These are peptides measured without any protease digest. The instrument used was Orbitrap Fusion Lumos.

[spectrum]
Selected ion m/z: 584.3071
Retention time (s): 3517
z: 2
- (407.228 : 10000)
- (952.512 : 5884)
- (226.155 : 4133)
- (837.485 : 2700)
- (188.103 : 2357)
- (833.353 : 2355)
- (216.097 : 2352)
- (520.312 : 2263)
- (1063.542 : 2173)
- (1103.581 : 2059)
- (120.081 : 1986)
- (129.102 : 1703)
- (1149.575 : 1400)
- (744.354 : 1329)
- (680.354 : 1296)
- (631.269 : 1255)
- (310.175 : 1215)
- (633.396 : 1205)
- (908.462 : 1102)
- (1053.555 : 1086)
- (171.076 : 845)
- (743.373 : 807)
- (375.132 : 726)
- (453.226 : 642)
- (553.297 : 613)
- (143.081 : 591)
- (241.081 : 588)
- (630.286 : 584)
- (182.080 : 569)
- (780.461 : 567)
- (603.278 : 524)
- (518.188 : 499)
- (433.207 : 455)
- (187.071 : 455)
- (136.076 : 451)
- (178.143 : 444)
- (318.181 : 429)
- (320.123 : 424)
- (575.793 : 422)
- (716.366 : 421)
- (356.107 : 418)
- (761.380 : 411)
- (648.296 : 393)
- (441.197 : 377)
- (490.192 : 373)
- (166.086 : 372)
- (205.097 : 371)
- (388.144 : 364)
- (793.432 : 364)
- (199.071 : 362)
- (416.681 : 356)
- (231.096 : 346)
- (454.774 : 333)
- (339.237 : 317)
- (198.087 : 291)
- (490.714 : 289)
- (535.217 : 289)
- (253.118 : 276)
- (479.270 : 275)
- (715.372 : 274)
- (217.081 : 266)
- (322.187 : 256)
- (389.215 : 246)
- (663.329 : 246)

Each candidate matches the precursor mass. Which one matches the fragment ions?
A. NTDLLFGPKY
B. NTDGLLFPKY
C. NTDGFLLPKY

C: NTDGFLLPKY.

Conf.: 99%
Peak identities: 120.081 -> imm F, 136.076 -> imm Y, 182.080 -> y_1, 188.103 -> a_2, 198.087 -> b_2-H2O, 199.071 -> b_2-NH3, 205.097 -> int. GF, 216.097 -> b_2, 217.081 -> int. TD, 226.155 -> int. PK, 310.175 -> y_2, 318.181 -> int. GFL, 320.123 -> int. DGF, 339.237 -> int. LPK, 388.144 -> b_4, 389.215 -> y_3-H2O, 407.228 -> y_3, 433.207 -> int. DGFL, 518.188 -> b_5-NH3, 520.312 -> y_4, 535.217 -> b_5, 575.793 -> parent-NH3++, 630.286 -> b_6-H2O, 631.269 -> b_6-NH3, 633.396 -> y_5, 648.296 -> b_6, 743.373 -> b_7-H2O, 744.354 -> b_7-NH3, 761.380 -> b_7, 780.461 -> y_6, 837.485 -> y_7, 952.512 -> y_8, 1053.555 -> y_9